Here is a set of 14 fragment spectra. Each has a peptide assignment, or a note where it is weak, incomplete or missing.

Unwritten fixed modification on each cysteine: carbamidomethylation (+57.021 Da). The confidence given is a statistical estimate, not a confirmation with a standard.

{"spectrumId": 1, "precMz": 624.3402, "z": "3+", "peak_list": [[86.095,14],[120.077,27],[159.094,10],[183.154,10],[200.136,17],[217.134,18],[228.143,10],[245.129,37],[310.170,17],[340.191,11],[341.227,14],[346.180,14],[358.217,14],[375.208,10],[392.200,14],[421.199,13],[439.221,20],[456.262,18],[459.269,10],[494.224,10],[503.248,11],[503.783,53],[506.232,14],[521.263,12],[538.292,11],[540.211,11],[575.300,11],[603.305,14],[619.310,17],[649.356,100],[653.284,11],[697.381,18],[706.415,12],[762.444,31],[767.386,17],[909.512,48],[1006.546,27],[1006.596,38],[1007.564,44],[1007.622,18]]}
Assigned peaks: 86.095 (immonium L/I); 439.221 (y3); 503.248 (int PLEY); 503.783 (y8²⁺); 619.310 (b5); 649.356 (y5); 762.444 (y6); 909.512 (y7)
Peptide matches:
* NLIDYFVPFLPLEYK - 90%
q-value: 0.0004
Species: Homo sapiens

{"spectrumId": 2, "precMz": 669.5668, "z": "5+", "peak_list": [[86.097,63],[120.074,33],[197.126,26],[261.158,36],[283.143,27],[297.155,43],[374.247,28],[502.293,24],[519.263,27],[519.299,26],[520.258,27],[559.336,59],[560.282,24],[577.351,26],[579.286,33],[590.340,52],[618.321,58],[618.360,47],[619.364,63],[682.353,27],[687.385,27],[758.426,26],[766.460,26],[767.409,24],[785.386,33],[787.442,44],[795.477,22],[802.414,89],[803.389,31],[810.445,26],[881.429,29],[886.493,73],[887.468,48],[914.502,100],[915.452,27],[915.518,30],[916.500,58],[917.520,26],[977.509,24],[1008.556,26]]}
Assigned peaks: 86.097 (immonium L/I); 261.158 (y2); 283.143 (int QPG); 374.247 (y3); 502.293 (y4); 519.263 (b4); 559.336 (y5); 687.385 (y6); 785.386 (y7-NH3); 802.414 (y7); 810.445 (y14-NH3²⁺); 886.493 (a8); 914.502 (b8)
Peptide matches:
* RFQSVPAQPGQTSPLLQYFGILLDQGQLNK - 60%
* something else - 40%

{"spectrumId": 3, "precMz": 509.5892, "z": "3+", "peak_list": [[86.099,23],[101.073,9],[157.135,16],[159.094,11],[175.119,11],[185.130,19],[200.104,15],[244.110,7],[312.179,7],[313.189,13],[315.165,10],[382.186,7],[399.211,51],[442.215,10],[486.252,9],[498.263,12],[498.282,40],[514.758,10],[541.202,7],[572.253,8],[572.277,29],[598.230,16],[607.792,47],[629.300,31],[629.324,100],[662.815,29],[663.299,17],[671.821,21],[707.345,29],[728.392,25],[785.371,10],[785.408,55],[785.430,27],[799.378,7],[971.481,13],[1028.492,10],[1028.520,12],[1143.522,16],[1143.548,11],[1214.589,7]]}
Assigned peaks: 86.099 (immonium L/I); 101.073 (immonium Q); 157.135 (a2); 159.094 (immonium W); 175.119 (y1); 185.130 (b2); 200.104 (int AQ); 244.110 (int GW); 312.179 (y2); 313.189 (b3); 315.165 (y5²⁺); 382.186 (y3-NH3); 399.211 (y3); 486.252 (y8²⁺); 498.263 (b5); 498.282 (y4); 514.758 (y9²⁺); 629.324 (y5); 662.815 (y12-NH3²⁺); 728.392 (y6); 785.408 (y7); 971.481 (y8); 1028.492 (b10); 1028.520 (y9); 1214.589 (b12)
Peptide matches:
* LAQANGWGVMVSHR at M+1 - 90%

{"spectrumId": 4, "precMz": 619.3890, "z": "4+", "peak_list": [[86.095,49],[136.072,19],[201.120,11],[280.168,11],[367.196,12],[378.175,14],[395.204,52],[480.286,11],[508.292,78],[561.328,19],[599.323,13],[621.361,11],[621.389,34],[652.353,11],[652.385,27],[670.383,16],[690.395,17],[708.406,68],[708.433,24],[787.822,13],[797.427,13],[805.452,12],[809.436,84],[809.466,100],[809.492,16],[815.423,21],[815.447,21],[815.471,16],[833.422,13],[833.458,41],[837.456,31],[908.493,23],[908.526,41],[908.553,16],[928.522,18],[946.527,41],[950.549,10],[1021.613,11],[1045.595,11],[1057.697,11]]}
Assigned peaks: 86.095 (immonium L/I); 787.822 (y21³⁺); 837.456 (b8); 908.493 (b9); 1057.697 (y8)
Peptide matches:
* LTGDLSHLAAIVILLLKIWKTR - 60%
* something else - 40%

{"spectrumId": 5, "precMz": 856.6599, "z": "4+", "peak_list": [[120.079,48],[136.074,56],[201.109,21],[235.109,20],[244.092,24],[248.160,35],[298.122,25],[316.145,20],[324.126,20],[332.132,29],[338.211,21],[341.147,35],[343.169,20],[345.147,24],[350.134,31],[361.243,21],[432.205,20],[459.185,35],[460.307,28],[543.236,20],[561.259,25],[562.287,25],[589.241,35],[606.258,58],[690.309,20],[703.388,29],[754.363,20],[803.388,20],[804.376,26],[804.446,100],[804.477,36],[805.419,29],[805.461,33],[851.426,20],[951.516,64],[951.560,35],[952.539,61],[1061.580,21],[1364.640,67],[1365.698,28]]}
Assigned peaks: 120.079 (immonium F); 136.074 (immonium Y); 235.109 (b2); 244.092 (int DAG); 248.160 (y2); 341.147 (int EPN); 350.134 (b3); 361.243 (y3); 432.205 (int FHF); 460.307 (y4); 606.258 (b6); 703.388 (y6); 804.446 (y7); 951.516 (y8)
Peptide matches:
* FSDAGQPMSFVLEFHFEPNEYFTNEVLTK - 90%
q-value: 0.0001
Species: Homo sapiens

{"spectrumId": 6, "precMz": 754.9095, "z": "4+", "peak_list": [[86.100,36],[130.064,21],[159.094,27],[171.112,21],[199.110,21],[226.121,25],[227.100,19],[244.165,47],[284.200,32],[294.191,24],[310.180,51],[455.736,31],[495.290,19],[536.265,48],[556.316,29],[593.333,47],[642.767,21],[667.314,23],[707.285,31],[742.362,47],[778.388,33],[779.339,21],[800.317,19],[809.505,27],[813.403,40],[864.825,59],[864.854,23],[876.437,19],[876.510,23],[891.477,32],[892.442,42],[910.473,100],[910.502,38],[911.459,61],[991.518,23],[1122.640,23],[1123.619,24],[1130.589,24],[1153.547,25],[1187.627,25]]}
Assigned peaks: 171.112 (b2); 226.121 (int PAG); 244.165 (y2); 284.200 (b3); 455.736 (y9²⁺); 556.316 (y5); 742.362 (y7); 809.505 (b8); 813.403 (y8); 876.510 (b18²⁺); 892.442 (y9-H2O); 910.473 (y9); 991.518 (y21²⁺); 1122.640 (b11)
Peptide matches:
* GLLAQGLRPESPPPAGPLLNGAPAGESPQPK - 90%
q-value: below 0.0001
Species: Homo sapiens

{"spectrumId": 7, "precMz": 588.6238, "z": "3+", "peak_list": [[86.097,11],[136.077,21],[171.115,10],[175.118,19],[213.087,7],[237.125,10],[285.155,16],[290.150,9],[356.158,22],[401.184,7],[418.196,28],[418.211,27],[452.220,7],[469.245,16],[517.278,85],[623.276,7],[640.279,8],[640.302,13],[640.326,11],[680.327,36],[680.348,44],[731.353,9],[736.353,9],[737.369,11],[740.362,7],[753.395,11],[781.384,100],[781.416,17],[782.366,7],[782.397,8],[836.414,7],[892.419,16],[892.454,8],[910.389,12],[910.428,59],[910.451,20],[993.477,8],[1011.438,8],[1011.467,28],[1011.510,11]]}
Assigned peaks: 86.097 (immonium L/I); 136.077 (immonium Y); 171.115 (b2); 175.118 (y1); 285.155 (b3); 290.150 (y2); 356.158 (int NPSG); 401.184 (y3-NH3); 418.211 (y3); 452.220 (b5-NH3); 469.245 (b5); 517.278 (y4); 623.276 (b7-NH3); 640.302 (b7); 680.327 (y5); 731.353 (y13-H2O²⁺); 736.353 (b8-NH3); 740.362 (y13²⁺); 753.395 (b8); 781.384 (y6); 836.414 (b9-H2O); 892.419 (y7-H2O); 910.428 (y7); 993.477 (y8-H2O); 1011.467 (y8)
Peptide matches:
* VANPSGNLTETYVQDR - 99%
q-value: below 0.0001
Species: Homo sapiens

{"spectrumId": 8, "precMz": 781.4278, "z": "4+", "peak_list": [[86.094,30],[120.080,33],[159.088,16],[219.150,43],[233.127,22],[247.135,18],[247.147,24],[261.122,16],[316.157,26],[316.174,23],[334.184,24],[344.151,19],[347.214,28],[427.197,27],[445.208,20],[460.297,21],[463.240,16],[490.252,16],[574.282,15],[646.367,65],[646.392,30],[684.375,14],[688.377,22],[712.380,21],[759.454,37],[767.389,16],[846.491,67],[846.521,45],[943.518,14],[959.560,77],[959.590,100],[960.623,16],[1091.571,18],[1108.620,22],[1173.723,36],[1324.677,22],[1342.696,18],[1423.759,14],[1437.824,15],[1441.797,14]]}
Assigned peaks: 86.094 (immonium L/I); 120.080 (immonium F); 219.150 (a2); 247.147 (b2); 316.174 (b3-H2O); 334.184 (b3); 460.297 (y4); 463.240 (b4-H2O); 646.367 (y5); 712.380 (b14-H2O²⁺); 759.454 (y6); 846.491 (y7); 959.560 (y8); 1173.723 (y10); 1423.759 (b14-H2O); 1437.824 (y12)
Peptide matches:
* VFSFPAPSHVVTATFPYTTILSIWLATR - 90%
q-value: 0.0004
Species: Homo sapiens

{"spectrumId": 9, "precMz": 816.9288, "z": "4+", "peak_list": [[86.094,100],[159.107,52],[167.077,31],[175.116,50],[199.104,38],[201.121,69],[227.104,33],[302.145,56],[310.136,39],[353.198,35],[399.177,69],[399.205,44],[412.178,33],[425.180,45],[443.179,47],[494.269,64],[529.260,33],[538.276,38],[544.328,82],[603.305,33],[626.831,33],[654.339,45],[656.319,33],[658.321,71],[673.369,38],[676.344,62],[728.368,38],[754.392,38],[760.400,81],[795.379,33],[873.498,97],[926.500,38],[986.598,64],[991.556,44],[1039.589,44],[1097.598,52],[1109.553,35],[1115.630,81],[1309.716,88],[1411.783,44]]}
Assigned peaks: 86.094 (immonium L/I); 175.116 (y1); 425.180 (int TGHE); 443.179 (int DPET); 529.260 (b5); 544.328 (y4); 626.831 (y10²⁺); 658.321 (b6-H2O); 673.369 (y5); 760.400 (y6); 926.500 (y16²⁺); 1097.598 (y9-H2O)
Peptide matches:
* SVDLNFLPSVDPETVLQTGHELLSELQQR - 90%
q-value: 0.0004
Species: Homo sapiens

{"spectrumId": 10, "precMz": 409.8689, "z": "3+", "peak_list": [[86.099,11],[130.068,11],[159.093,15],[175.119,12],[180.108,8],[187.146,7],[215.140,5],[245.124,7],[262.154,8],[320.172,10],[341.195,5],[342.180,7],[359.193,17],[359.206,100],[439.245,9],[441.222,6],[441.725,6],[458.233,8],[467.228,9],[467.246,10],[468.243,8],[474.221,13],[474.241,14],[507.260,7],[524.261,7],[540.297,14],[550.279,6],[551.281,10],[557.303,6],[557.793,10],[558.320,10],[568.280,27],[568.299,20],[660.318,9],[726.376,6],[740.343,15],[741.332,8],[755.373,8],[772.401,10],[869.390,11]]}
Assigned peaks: 159.093 (immonium W); 175.119 (y1); 180.108 (y3²⁺); 245.124 (y2-NH3); 262.154 (y2); 320.172 (b2); 341.195 (y3-H2O); 342.180 (y3-NH3); 359.206 (y3); 439.245 (a3); 467.246 (b3); 474.241 (y4); 540.297 (a4); 550.279 (b4-H2O); 568.280 (b4); 660.318 (y5); 869.390 (b6)
Peptide matches:
* RYFTWDPSR - 99%
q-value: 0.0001
Species: Homo sapiens

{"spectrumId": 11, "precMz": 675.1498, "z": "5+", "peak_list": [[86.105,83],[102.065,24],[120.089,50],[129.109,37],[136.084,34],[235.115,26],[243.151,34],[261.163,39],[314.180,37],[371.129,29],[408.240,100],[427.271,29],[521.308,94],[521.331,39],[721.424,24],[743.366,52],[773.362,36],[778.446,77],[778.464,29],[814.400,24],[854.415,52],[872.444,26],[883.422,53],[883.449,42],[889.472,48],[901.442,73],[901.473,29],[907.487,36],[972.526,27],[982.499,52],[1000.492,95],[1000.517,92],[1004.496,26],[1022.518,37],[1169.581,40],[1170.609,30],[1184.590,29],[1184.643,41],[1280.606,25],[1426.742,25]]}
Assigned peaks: 521.308 (y4); 721.424 (y6); 743.366 (b7); 778.446 (y7); 814.400 (b8); 883.422 (b9-H2O); 889.472 (y8-H2O); 901.442 (b9); 907.487 (y8); 982.499 (b10-H2O); 1000.517 (b10); 1004.496 (y9-H2O); 1022.518 (y9); 1169.581 (y10); 1184.643 (b12); 1280.606 (y11-H2O); 1426.742 (b14)
Peptide matches:
* KPPTFGDASVIALELLNSGYEFDEGSIIFNK - 90%
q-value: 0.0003
Species: Homo sapiens

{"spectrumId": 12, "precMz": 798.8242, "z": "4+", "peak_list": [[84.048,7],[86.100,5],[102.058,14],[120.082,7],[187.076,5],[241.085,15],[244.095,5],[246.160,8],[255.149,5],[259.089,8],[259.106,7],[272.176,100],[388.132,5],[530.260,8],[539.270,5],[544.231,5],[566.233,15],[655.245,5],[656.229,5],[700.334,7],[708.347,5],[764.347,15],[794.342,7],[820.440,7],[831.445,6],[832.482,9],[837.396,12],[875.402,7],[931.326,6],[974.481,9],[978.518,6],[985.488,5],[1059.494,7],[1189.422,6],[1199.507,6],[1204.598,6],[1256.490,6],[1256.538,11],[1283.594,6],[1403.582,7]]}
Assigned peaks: 120.082 (immonium F); 244.095 (b2); 255.149 (y2-NH3); 272.176 (y2); 700.334 (y6); 764.347 (y13²⁺); 837.396 (y7); 931.326 (b8); 1189.422 (b10)
Peptide matches:
* ENENGEEEEEEAEFGEEDLFHQQGDPR - 90%
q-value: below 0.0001
Species: Homo sapiens

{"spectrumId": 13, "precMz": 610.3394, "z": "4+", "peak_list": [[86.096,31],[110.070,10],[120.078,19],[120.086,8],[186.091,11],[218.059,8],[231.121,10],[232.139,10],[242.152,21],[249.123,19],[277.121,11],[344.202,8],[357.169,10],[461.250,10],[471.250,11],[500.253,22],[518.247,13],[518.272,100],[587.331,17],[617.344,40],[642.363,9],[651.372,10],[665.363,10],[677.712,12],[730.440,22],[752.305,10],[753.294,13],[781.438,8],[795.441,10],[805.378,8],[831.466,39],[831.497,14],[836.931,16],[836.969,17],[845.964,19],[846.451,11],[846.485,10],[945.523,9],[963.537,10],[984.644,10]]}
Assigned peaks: 86.096 (immonium L/I); 110.070 (immonium H); 120.078 (immonium F); 186.091 (int QG); 232.139 (y2); 242.152 (int LQ); 249.123 (a2); 277.121 (b2); 461.250 (y4); 500.253 (b4-H2O); 518.272 (y5); 617.344 (y6); 665.363 (b11-H2O²⁺); 730.440 (y7); 781.438 (y14-H2O²⁺); 795.441 (b13-H2O²⁺); 831.466 (y8); 845.964 (b14-H2O²⁺); 846.451 (b14-NH3²⁺)
Peptide matches:
* EFLQIDLHTLHFITLVGTQGR - 90%
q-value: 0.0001
Species: Homo sapiens

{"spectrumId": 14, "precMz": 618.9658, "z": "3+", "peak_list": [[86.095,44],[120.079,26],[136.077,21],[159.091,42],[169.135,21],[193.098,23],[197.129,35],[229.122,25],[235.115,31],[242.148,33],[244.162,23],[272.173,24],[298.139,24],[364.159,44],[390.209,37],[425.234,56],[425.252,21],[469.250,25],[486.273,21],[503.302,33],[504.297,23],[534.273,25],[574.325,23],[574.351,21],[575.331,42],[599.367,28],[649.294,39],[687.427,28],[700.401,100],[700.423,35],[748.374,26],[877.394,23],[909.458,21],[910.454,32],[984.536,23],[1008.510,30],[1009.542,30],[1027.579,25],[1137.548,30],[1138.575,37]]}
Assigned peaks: 86.095 (immonium L/I); 159.091 (immonium W); 298.139 (int PEA); 390.209 (y3); 486.273 (y4-NH3); 503.302 (y4); 574.325 (y5); 687.427 (y6); 984.536 (y9)
Peptide matches:
* [Gln->pyro-Glu]-QGTWGGDWPEALAISQR - 90%
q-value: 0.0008
Species: Homo sapiens

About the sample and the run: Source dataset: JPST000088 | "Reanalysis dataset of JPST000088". This one is from Homo sapiens. Protease for the digest: trypsin. Analysis was carried out on TripleTOF 5600.